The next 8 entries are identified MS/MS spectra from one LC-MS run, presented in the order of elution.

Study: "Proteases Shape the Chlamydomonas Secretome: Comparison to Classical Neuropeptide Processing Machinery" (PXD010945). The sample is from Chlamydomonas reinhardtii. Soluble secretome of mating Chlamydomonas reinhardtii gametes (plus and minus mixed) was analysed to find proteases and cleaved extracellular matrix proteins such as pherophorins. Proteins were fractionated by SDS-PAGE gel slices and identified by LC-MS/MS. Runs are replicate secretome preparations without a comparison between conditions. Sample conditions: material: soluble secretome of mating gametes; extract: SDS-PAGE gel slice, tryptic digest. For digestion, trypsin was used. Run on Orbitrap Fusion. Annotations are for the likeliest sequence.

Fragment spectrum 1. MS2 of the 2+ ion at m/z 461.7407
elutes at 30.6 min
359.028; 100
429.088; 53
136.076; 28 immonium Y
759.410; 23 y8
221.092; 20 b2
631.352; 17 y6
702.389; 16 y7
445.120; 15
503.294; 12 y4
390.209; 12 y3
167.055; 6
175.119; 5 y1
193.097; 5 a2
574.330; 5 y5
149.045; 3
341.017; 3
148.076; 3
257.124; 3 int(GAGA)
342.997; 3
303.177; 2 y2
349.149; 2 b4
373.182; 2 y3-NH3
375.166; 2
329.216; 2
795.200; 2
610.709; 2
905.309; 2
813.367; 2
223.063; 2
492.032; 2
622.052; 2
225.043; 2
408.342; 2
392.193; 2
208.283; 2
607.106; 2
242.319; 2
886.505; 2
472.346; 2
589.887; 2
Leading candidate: YGAGAISQR, probability 99%
Elemental formula: C39H63N13O13
Monoisotopic mass: 921.4668 Da
Error: +0.0 ppm
Matched intensity: 42%
From protein: Uncharacterized protein (CHLRE_06g258700v5, A0A2K3DMK8)
Order not fixed by the main ion series: none

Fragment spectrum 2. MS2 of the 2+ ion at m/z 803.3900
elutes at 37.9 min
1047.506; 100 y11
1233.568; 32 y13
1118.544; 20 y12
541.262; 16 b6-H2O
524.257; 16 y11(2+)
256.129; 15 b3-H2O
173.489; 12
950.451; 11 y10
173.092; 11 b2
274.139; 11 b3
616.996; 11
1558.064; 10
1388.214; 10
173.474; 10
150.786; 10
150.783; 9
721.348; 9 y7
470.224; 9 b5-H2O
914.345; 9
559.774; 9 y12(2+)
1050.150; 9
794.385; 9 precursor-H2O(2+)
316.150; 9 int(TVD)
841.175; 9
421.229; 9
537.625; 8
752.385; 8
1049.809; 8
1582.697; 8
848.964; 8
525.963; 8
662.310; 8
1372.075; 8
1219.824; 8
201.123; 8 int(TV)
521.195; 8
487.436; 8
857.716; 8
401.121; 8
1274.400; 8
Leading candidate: TATVDAPASASSEGSVR, probability 90%
Elemental formula: C64H108N20O28
Monoisotopic mass: 1604.7642 Da
Error: +0.8 ppm
Matched intensity: 57%
From protein: Elongation factor Tu, chloroplastic (CHLRE_07g335200v5, A8JCK3)
Order not fixed by the main ion series: T1-A2, A8-A10, S11-R17

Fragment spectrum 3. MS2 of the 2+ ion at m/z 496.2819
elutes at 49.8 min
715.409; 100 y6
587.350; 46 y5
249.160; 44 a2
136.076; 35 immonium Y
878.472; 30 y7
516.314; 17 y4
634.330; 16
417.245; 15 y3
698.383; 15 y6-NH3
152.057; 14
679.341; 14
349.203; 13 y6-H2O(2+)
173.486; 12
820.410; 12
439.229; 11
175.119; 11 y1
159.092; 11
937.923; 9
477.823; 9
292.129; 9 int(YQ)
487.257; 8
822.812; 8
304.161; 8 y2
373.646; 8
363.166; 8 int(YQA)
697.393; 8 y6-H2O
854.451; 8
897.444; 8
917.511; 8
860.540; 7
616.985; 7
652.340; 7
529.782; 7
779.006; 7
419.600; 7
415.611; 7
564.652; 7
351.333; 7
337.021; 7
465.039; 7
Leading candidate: IYQAVIER, probability 99%
Elemental formula: C45H74N12O13
Monoisotopic mass: 990.5498 Da
Error: -0.6 ppm
Matched intensity: 61%
From protein: CTP synthase (CHLRE_09g406050v5, A0A2K3DF88)
Order not fixed by the main ion series: none

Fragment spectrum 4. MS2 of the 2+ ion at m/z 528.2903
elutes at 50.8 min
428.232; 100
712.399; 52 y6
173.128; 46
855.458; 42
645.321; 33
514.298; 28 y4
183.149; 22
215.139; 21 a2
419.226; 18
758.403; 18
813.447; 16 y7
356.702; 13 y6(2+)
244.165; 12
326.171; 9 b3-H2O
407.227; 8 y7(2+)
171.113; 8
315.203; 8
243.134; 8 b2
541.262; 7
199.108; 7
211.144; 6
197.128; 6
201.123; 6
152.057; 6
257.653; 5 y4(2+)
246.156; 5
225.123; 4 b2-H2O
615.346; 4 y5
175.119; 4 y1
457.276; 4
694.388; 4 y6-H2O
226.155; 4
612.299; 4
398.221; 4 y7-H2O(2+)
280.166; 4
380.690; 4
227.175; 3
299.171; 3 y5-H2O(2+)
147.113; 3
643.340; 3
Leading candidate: ELTPTPIER, probability 99%
Elemental formula: C46H78N12O16
Monoisotopic mass: 1054.5659 Da
Error: +0.2 ppm
Matched intensity: 33%
From protein: Uncharacterized protein (CHLRE_09g396438v5, A0A2K3DEL6)
Order not fixed by the main ion series: E1-L2, P6-E8

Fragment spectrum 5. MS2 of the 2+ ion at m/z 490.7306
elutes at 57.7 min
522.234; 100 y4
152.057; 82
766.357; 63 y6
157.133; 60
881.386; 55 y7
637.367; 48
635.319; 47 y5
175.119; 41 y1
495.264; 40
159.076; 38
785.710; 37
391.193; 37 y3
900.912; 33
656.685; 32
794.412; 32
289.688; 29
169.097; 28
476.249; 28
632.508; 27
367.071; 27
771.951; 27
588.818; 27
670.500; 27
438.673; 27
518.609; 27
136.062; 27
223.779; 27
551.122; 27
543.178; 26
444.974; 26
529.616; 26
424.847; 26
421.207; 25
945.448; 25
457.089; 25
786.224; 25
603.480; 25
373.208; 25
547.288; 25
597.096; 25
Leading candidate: VDMLMSER, probability 99%
Elemental formula: C39H69N11O14S2
Monoisotopic mass: 979.4467 Da
Error: -0.0 ppm
Matched intensity: 25%
From protein: Clathrin heavy chain (CHLRE_02g101400v5, A0A2K3E2B8)
Order not fixed by the main ion series: S6-E7

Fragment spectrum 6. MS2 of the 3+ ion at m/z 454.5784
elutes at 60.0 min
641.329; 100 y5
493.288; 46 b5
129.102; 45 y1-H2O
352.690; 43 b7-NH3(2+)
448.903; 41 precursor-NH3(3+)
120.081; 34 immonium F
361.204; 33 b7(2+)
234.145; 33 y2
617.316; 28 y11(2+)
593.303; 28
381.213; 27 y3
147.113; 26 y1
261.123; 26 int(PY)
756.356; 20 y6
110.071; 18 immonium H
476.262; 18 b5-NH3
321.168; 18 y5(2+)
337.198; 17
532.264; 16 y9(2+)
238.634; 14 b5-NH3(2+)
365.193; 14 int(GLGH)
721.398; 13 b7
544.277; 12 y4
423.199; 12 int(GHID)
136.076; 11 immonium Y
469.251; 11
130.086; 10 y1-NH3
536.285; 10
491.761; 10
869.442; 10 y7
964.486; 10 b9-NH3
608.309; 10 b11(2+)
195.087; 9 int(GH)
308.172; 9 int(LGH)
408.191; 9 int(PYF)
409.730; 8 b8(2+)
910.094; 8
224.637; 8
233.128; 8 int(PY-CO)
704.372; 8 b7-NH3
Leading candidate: KGLGHIDPYFSK, probability 99%
Elemental formula: C64H96N16O17
Monoisotopic mass: 1360.7139 Da
Error: -0.4 ppm
Matched intensity: 89%
From protein: UDP-arabinopyranose mutase (EZY11, A2PZC2)
Order not fixed by the main ion series: G2-L3, G4-H5

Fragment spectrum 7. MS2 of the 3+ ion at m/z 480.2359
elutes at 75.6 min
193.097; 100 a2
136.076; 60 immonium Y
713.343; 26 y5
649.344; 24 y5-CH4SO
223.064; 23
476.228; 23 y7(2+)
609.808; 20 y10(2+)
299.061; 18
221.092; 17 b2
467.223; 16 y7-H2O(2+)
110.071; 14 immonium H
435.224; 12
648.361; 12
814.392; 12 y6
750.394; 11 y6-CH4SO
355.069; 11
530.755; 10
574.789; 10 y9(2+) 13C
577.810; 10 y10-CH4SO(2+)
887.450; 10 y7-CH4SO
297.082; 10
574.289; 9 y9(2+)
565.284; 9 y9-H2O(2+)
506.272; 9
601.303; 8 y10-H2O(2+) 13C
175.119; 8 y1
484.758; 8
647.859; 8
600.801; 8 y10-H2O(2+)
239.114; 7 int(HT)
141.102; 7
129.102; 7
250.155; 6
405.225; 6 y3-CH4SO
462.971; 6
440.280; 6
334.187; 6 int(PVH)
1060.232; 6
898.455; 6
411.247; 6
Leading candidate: GYAPVHTPFFM(+15.99)R, probability 99%
Elemental formula: C68H95N17O16S
Monoisotopic mass: 1437.6863 Da
Error: -0.3 ppm
Matched intensity: 71%
From protein: serine--tRNA ligase (CHLRE_03g189400v5, A8IRT6)
Order not fixed by the main ion series: G1-Y2, P4-V5, P8-M11

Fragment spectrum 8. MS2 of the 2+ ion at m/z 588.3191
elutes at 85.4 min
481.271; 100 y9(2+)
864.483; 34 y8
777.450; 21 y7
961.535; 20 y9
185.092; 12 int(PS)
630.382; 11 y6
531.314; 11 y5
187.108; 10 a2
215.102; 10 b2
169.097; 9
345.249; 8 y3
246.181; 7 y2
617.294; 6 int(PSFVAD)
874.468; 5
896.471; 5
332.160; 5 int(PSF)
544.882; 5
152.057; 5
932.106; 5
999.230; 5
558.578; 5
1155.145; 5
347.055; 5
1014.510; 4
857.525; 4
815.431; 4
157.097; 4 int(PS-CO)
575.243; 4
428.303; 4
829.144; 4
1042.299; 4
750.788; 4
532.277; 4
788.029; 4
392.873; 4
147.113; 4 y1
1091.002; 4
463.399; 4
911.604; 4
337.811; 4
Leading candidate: VDPSFVADVVK, probability 99%
Elemental formula: C54H86N12O17
Monoisotopic mass: 1174.6234 Da
Error: +0.2 ppm
Matched intensity: 70%
From protein: Arsenate reductase (ACR2.2, A8IUB5)
Order not fixed by the main ion series: V1-D2, A7-D8